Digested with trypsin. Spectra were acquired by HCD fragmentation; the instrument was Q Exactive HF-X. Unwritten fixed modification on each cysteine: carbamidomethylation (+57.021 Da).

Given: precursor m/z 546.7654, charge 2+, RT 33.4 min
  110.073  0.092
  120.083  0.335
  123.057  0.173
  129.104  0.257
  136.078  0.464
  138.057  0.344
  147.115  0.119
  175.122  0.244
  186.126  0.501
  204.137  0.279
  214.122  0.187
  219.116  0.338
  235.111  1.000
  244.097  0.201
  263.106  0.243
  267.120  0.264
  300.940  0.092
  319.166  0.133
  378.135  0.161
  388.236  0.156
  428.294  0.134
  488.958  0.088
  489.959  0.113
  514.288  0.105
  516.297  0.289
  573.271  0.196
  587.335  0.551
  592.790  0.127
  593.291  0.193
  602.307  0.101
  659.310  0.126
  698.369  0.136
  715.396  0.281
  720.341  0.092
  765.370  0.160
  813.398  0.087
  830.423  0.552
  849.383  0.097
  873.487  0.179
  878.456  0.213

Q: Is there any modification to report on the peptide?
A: Yes, the following: deamidation on N1.

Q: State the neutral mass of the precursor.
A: It is 1091.516 Da, since (m/z − 1.00728) × 2 gives that value.

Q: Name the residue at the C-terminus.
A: R, that is, arginine.

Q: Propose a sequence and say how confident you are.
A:
1. N[Deamidated]FDQAQNVR, probability 98%

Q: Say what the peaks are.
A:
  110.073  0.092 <?>
  120.083  0.335 <Imm-F>
  123.057  0.173 <?>
  129.104  0.257 <?>
  136.078  0.464 <?>
  138.057  0.344 <?>
  147.115  0.119 <?>
  175.122  0.244 <y1>
  186.126  0.501 <internal NV-CO>
  204.137  0.279 <?>
  214.122  0.187 <internal NV>
  219.116  0.338 <?>
  235.111  1.000 <a2>
  244.097  0.201 <internal DQ>
  263.106  0.243 <b2>
  267.120  0.264 <?>
  300.940  0.092 <?>
  319.166  0.133 <?>
  378.135  0.161 <b3>
  388.236  0.156 <y3>
  428.294  0.134 <?>
  488.958  0.088 <?>
  489.959  0.113 <?>
  514.288  0.105 <?>
  516.297  0.289 <y4>
  573.271  0.196 <?>
  587.335  0.551 <y5>
  592.790  0.127 <?>
  593.291  0.193 <?>
  602.307  0.101 <?>
  659.310  0.126 <?>
  698.369  0.136 <y6-NH3>
  715.396  0.281 <y6>
  720.341  0.092 <?>
  765.370  0.160 <?>
  813.398  0.087 <y7-NH3>
  830.423  0.552 <y7>
  849.383  0.097 <?>
  873.487  0.179 <?>
  878.456  0.213 <?>

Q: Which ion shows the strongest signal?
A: Ion a2 is the peak at m/z 235.111: the first 2 residues (NF), charge 1+, minus CO.